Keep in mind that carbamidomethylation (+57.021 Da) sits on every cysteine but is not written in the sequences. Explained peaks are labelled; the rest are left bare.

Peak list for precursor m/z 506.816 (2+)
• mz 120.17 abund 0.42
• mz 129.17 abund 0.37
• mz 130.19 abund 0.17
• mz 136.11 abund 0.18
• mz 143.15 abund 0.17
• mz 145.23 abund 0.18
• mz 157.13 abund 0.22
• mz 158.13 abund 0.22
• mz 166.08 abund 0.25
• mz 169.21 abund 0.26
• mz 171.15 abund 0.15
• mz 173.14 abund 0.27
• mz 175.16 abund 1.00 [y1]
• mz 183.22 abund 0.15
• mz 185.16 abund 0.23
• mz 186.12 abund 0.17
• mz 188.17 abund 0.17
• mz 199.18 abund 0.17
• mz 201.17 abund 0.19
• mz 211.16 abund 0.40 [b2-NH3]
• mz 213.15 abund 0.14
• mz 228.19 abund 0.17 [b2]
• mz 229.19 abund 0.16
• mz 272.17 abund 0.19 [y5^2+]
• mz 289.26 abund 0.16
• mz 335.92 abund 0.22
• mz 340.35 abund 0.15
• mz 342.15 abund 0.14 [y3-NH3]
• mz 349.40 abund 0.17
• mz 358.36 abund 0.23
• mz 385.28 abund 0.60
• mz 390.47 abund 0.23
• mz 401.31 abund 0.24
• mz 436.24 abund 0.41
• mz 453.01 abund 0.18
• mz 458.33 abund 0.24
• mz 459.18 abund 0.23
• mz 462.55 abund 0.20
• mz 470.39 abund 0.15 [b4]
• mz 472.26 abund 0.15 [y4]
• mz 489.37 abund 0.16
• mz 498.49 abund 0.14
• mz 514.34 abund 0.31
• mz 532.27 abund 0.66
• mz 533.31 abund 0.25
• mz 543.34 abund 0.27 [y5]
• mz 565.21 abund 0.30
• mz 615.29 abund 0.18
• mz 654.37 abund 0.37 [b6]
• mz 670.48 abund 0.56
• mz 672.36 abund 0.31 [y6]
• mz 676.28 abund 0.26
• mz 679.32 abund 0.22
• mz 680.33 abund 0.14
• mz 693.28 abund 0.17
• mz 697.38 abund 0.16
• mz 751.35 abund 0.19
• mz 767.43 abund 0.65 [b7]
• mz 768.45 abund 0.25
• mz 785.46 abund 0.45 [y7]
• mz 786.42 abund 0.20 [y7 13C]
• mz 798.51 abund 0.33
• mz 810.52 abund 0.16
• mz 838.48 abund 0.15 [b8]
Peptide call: ARLEALLAR [99%]
Formula: C44H81N15O12; Calculated monoisotopic mass: 1011.6189 Da; Backbone bonds with an ion: 7 of 8; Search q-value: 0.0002; Source protein: Citrate lyase acyl carrier protein (citD, P69331); Residues: 77-85; Species: Escherichia coli; Measured neutral mass: 1011.617 Da

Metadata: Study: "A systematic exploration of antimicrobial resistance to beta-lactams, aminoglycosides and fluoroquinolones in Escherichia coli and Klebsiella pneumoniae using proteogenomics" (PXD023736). Sample from Escherichia coli. Enzyme: trypsin. The mass spectrometer used was Orbitrap Fusion Lumos, with HCD as the fragmentation method. Fragments were measured at unit resolution, so match them within 0.5 m/z.